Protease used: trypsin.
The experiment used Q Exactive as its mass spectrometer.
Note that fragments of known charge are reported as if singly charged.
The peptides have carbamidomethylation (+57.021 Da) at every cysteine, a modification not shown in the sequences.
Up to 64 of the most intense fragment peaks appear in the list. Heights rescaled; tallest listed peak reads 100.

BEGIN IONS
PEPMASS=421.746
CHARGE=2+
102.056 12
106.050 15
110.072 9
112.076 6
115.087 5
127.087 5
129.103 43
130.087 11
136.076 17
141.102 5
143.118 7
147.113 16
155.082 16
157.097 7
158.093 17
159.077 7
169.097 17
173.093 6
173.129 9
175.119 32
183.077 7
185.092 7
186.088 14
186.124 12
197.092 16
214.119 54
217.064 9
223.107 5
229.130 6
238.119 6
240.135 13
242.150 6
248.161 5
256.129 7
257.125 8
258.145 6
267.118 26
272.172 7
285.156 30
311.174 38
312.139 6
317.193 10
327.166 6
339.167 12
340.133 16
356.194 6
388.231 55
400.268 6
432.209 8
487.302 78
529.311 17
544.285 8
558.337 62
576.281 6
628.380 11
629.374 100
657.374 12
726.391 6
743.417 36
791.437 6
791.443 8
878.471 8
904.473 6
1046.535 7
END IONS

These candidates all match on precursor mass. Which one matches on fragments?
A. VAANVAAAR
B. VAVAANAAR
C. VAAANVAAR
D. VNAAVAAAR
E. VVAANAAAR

Option D: VNAAVAAAR.

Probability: 0.99
Matched peaks:
  629.374 y7
  487.302 y5
  558.337 y6
  388.231 y4
  214.119 b2
  743.417 y8
  175.119 y1
  285.156 b3
  158.093 y1-NH3
  197.092 b2-NH3
  186.088 int(NA)
  186.124 a2
  339.167 b4-NH3
  317.193 y3
  257.125 int(NAA)
  356.194 b4
  229.130 y2-NH3
  242.150 int(AAV)
  726.391 y8-NH3